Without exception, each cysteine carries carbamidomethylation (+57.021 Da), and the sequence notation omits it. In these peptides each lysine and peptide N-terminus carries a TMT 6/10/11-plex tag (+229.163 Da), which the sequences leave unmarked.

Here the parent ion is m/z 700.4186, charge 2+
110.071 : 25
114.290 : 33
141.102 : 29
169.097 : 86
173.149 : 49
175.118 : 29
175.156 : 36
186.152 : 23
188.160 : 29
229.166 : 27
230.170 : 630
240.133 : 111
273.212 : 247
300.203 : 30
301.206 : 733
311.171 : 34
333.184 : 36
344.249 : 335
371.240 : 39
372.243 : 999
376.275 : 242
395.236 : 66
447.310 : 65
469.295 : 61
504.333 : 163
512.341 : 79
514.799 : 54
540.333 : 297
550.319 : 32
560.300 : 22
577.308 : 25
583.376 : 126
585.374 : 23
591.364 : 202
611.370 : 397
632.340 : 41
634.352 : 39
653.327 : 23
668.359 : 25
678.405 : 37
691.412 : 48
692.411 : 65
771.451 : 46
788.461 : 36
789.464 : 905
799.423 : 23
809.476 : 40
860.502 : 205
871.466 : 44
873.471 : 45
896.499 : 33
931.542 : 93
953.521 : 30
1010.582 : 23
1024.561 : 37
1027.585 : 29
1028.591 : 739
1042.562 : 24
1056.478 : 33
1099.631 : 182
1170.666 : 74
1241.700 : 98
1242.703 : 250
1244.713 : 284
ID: AAPAAPTSGAK
Confidence: 0.99
Mods: only the fixed ones
Formula: C56[13C]8H108N14[15N]2O18
Precursor mass error: -0.7 ppm
Explained intensity: 83%
Bonds covered: 10 of 10
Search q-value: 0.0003
Protein: Niban apoptosis regulator 2 (FAM129B, A0A8V1AM04)
Neutral mass: 1398.823 Da
Fragment assignments:
m/z 141.10: int(AP-CO)
m/z 169.10: int(AP)
m/z 230.17: whole tag
m/z 240.13: int(APA)
m/z 273.21: a1
m/z 301.21: b1
m/z 311.17: int(APAA)
m/z 344.25: a2
m/z 372.24: b2
m/z 376.28: y1
m/z 395.24: y6(2+)
m/z 447.31: y2
m/z 469.30: b3
m/z 504.33: y3
m/z 512.34: a4
m/z 514.80: y9(2+)
m/z 540.33: b4
m/z 550.32: y10(2+)
m/z 583.38: a5
m/z 591.36: y4
m/z 611.37: b5
m/z 691.41: prec-H2O(2+)
m/z 692.41: y5
m/z 771.45: y6-H2O
m/z 789.46: y6
m/z 809.48: b7
m/z 860.50: y7
m/z 896.50: b8
m/z 931.54: y8
m/z 953.52: b9
m/z 1010.58: y9-H2O
m/z 1024.56: b10
m/z 1028.59: y9
m/z 1099.63: y10

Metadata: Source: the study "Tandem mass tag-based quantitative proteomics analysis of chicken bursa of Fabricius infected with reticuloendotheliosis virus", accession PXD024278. The sample was obtained from Gallus gallus. Experimental condition: strain: specific-pathogen-free chicken; material: bursa of Fabricius; fraction: 5. The protease used was trypsin. Instrument: Q Exactive Plus (fragmentation by HCD).